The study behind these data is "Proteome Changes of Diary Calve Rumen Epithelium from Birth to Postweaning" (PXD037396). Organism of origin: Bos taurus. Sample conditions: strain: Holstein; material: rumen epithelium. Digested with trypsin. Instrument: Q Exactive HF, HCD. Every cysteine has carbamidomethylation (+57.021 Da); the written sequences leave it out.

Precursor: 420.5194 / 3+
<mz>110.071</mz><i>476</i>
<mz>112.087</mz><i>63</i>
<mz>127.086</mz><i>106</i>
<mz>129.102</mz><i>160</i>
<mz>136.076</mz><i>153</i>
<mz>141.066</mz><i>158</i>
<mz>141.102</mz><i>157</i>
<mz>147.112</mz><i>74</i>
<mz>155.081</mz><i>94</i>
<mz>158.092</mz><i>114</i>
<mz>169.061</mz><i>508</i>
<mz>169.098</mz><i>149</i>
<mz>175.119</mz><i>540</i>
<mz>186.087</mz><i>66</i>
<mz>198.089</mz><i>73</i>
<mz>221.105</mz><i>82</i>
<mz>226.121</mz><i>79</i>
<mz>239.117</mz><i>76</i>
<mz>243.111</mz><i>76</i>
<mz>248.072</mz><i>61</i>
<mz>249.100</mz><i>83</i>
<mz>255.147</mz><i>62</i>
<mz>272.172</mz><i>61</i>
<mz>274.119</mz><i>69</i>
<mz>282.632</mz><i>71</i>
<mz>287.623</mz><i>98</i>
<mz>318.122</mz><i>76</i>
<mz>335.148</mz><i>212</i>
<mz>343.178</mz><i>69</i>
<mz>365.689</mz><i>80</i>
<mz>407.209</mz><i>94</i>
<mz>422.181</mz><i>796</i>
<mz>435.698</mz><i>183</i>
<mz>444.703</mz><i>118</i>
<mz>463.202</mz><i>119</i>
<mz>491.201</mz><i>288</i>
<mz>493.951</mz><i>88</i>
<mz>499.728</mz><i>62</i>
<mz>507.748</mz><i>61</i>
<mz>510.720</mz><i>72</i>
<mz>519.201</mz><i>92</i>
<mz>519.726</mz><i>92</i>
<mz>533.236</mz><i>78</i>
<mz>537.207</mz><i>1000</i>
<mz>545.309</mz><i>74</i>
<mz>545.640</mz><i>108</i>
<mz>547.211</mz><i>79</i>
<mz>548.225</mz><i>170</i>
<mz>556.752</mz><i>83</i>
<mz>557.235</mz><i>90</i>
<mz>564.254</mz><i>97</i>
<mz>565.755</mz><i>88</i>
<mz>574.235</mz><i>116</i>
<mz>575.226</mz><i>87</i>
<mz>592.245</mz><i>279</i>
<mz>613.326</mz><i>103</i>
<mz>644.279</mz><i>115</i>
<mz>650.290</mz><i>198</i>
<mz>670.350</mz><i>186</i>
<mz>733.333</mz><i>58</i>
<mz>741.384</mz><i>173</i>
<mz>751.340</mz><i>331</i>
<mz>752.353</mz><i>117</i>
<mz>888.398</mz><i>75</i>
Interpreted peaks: {"175.12": "y1+", "335.15": "y2+", "422.18": "y3+", "537.21": "y4+", "650.29": "y5+", "751.34": "y6+", "888.40": "y7+", "444.70": "y7++", "565.76": "y10++", "463.20": "b9++", "158.09": "y1-NH3+", "318.12": "y2-NH3+", "519.20": "y4-H2O+", "733.33": "y6-H2O+", "435.70": "y7-H2O++", "499.73": "y8-H2O++", "556.75": "y10-H2O++", "557.24": "y10-NH3++", "169.06": "b2-H2O+", "491.20": "b5-H2O+", "592.25": "b6-H2O+", "186.09": "internal GQ", "248.07": "internal SC", "110.07": "Imm-H", "112.09": "Imm-R-NH3"}
Putative IDs:
1. EGGQHTLDSCR (confidence 99%)
Modifications: only the fixed ones
Formula: C48H78N18O20S
Monoisotopic mass: 1258.5360 Da
Error: +0.3 ppm
Protein: Desmocollin-2 (DSC2, P33545)
Residues: 762-772
Organism: Bos taurus
Order not shown by the fragments: G2-Q4